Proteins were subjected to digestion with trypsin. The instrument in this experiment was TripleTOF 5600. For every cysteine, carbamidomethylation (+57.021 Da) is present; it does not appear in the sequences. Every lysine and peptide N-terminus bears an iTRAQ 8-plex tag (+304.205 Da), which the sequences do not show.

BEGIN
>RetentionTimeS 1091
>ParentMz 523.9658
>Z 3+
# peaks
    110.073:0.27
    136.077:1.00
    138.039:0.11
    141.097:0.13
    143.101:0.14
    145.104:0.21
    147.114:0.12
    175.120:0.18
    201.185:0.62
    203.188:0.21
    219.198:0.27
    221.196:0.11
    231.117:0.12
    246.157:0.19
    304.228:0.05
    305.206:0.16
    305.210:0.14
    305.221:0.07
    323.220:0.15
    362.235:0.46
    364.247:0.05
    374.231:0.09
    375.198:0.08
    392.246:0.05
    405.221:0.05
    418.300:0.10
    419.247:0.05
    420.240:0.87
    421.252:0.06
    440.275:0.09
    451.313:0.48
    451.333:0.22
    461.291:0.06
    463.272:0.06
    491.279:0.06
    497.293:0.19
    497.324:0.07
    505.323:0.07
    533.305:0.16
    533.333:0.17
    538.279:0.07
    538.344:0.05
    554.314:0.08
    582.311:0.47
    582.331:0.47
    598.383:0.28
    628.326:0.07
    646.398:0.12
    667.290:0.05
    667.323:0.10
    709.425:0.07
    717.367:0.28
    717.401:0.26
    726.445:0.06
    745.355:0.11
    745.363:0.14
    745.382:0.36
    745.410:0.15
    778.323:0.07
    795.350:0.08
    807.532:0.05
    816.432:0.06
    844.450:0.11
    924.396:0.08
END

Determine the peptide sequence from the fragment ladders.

Precursor m/z = 523.9658, charge = 3+, neutral mass = 1568.876 Da.

y series, reading in from the C-terminus, initial value water plus a proton (19.018):
y1 451.313: +432.295 = K(+304.21)
y2 598.383: +147.070 = F
y3 726.445: +128.062 = Q
Final y -> MH+: 843.44 = a stretch of undetermined residues

The b ladder begins at 1.007 (a proton) and is read from the N-terminus:
b1 362.235: +361.228 = G with the terminal +304.21
b3 582.311: +220.076 = a gap, perhaps G + Y
b4 745.382: +163.071 = Y
b5 844.450: +99.068 = V
Between the last b ion and the whole peptide (MH+ - H2O): 707.42 = a stretch of undetermined residues

These singly charged ions give only part of the sequence: G[gap 220.076]YVQFK.

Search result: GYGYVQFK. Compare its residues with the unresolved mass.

Gap 220.076 -> YG (220.085)
The whole peptide comes to 1568.881 Da, against 1568.876 measured.

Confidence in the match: very strong
Labelled peaks:
* 451.313 = y1+ +K
* 598.383 = y2+ +F
* 726.445 = y3+ +Q
* 362.235 = b1+ +G
* 582.311 = b3+ +YG
* 745.382 = b4+ +Y
* 844.450 = b5+ +V
* 709.425 = y3-NH3+
* 136.077 = immonium Y